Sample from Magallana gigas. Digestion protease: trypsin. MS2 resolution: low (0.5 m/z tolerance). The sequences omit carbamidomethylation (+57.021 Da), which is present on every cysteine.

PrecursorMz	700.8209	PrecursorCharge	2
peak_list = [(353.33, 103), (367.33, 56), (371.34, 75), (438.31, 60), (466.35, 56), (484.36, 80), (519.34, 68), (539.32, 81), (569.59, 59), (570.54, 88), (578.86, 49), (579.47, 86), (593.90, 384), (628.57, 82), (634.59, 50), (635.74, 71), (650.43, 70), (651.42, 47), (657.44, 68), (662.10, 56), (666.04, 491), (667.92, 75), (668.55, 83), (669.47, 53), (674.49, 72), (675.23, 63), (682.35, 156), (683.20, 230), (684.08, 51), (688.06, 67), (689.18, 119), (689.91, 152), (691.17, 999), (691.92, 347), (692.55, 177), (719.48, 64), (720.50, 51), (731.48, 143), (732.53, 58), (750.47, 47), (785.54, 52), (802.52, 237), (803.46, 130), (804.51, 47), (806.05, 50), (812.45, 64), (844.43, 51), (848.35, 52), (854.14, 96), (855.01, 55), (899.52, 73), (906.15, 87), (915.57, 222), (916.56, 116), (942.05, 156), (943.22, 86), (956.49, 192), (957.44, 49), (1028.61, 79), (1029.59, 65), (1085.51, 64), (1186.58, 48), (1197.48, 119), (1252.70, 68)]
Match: DVTEGSCITAYGK
Posterior probability: 99%
Other candidates: -
PTMs: only the fixed ones
Calculated monoisotopic mass: 1399.6289 Da
Precursor mass error: -1.2 ppm
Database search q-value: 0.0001
Stretches of unproven order: D1-V2, C7-I8, G12-K13
Peak labels: 593.90 y11++, 956.49 y9, 1197.48 b11, 539.32 y5, 484.36 b5-H2O, 899.52 y8, 1085.51 y10, 812.45 y7, 438.31 y4, 367.33 y3, 844.43 b8-H2O, 957.44 y9 isotope, 1186.58 y11